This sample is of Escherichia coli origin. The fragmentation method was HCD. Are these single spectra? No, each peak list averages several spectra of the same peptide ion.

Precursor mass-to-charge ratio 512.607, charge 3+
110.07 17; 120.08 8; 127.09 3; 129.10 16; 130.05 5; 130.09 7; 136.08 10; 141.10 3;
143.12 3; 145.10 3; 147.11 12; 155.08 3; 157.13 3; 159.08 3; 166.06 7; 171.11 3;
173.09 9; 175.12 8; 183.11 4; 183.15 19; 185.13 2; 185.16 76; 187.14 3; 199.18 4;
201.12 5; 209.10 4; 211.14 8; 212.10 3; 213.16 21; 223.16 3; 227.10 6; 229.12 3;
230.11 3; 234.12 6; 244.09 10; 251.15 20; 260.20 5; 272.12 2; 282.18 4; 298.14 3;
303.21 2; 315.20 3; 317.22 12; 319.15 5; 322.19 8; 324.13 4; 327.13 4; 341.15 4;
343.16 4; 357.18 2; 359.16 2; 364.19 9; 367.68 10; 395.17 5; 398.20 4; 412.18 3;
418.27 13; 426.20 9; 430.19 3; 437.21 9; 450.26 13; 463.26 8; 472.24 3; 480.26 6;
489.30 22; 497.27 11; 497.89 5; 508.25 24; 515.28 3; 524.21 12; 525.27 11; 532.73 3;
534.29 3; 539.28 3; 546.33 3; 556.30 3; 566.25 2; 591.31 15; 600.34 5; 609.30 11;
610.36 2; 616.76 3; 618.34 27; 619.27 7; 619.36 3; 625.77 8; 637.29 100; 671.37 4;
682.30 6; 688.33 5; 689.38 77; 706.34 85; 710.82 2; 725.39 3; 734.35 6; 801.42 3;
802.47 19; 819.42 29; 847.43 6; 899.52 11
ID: IHADAEPLAEATGLK (0.99)
Elemental formula: C67H110N18O23
Explained intensity: 58%
Source protein: ATP-dependent RNA helicase RhlB (rhlB, P0A8J8)
Location: 100-114
Species: Escherichia coli
Order taken from the database: I1-H2
Annotation: 637.29 (b6) | 689.38 (y7) | 819.42 (a8) | 618.34 (y6) | 508.25 (b5) | 489.30 (y5) | 251.15 (b2) | 802.47 (y8) | 183.15 (internal PL-CO) | 110.07 (imm H) | 129.10 (y1-H2O) | 450.26 (y9++) | 418.27 (y4) | 147.11 (y1) | 317.22 (y3) | 609.30 (a6) | 899.52 (y9) | 367.68 (b7++) | 437.21 (b4) | 173.09 (internal AT) | 322.19 (b3) | 211.14 (internal PL) | 130.09 (y1-NH3) | 734.35 (b7) | 227.10 (internal EP) | 480.26 (a5) | 847.43 (b8) | 395.17 (internal HADA) | 600.34 (y6-H2O) | 260.20 (y2) | 201.12 (y4-NH3++) | 319.15 (b6++) | 209.10 (internal HA) | 671.37 (y7-H2O) | 324.13 (internal HAD) | 282.18 (internal PLA) | 155.08 (internal AT-H2O) | 212.10 (internal ATG-H2O) | 143.12 (internal GL-CO) | 223.16 (a2) | 619.36 (y6 M+1) | 145.10 (internal AT-CO) | 171.11 (internal GL) | 157.13 (internal LA-CO) | 230.11 (internal ATG) | 298.14 (internal AEP) | 159.08 (internal TG) | 359.16 (internal EATG) | 272.12 (internal AEA) | 185.13 (internal LA)